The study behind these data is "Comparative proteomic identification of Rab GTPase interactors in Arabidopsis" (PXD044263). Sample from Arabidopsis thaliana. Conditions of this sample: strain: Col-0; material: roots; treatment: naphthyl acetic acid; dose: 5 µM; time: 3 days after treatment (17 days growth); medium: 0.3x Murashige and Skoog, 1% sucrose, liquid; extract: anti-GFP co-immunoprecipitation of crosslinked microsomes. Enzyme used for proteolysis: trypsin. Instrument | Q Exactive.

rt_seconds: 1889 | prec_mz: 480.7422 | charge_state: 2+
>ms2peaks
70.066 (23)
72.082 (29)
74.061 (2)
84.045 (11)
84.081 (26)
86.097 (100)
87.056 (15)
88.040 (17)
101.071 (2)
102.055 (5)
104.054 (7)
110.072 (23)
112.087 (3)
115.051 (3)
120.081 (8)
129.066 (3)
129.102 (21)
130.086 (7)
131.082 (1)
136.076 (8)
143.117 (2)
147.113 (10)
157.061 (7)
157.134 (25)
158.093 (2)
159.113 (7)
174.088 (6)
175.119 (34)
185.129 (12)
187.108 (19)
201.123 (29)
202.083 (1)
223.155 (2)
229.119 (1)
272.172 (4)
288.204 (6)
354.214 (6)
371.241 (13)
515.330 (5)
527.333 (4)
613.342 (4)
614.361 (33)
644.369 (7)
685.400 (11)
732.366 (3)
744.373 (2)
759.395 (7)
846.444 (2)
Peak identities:
| m/z | ion |
|---|---|
| 84.05 | Imm-E-H2O |
| 86.10 | Imm-L/I |
| 87.06 | a1+ |
| 88.04 | Imm-D |
| 102.06 | Imm-E |
| 112.09 | Imm-R-NH3 |
| 158.09 | y1-NH3+ |
| 174.09 | a2+ |
| 175.12 | y1+ |
| 202.08 | b2+ |
| 288.20 | y2+ |
| 515.33 | y4+ |
| 644.37 | y5+ |
| 759.40 | y6+ |
| 846.44 | y7+ |
Interpretation: NSDENILR
Confidence: 99%
Mods: none
Chemical formula: C38H65N13O16
Monoisotopic mass: 959.4672 Da
Precursor error: +2.7 ppm
Intensity explained: 38%
Bonds covered: 6 of 7
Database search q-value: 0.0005
Protein match: Probable S-adenosylmethionine-dependent methyltransferase At5g37990 (At5g37990, Q9FKC8)
Protein positions: 53-60
Organism: Arabidopsis thaliana
Observed mass: 959.470 Da
Order taken from the database: N5-I6